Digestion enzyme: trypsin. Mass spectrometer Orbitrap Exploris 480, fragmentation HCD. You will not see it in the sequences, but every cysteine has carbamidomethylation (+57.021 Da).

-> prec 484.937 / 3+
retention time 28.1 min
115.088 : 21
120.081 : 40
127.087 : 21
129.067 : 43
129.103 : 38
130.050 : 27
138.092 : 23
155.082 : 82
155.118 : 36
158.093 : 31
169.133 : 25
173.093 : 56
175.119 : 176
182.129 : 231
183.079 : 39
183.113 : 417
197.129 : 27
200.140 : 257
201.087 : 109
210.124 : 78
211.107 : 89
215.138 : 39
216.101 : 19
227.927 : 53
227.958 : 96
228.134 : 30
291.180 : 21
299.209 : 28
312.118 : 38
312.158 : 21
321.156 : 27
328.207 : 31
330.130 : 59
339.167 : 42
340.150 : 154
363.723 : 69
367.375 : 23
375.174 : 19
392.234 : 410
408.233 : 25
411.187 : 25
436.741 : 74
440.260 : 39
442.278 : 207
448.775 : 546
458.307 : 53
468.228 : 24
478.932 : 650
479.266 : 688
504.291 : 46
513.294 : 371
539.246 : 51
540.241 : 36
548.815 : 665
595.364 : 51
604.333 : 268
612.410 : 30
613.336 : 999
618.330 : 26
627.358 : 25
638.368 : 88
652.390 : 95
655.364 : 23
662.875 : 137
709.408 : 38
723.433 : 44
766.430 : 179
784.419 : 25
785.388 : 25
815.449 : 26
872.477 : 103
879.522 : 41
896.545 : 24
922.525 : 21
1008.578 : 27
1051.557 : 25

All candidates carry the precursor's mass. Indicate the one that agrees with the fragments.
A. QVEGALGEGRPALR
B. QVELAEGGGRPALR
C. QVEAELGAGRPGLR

It's C: QVEAELGAGRPGLR. The number of matched b and y ions is 5 for A, 7 for B and 12 for C.

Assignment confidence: 0.99
Ions assigned:
613.336  y12²⁺
479.266  prec-H2O³⁺ 13C
548.815  y11²⁺
478.932  prec-H2O³⁺
448.775  y9²⁺
392.234  y8²⁺
513.294  y10²⁺
604.333  y12-H2O²⁺
200.140  a2
442.278  y4
766.430  y8-NH3
175.119  y1
340.150  b3-NH3
662.875  y13²⁺
201.087  int. EA
211.107  b2-NH3
638.368  y6-NH3
155.082  int. PG
210.124  b2-H2O
363.723  y7²⁺
330.130  int. EAE
173.093  int. EA-CO
539.246  b5-H2O
504.291  y10-H2O²⁺
129.067  int. GA
339.167  b3-H2O
879.522  y9-NH3
440.260  y9-NH3²⁺
709.408  y7-NH3
312.118  int. EAE-H2O
328.207  y6²⁺
158.093  y1-NH3
228.134  b2
411.187  b4-NH3
896.545  y9
291.180  y5-NH3²⁺
127.087  int. PG-CO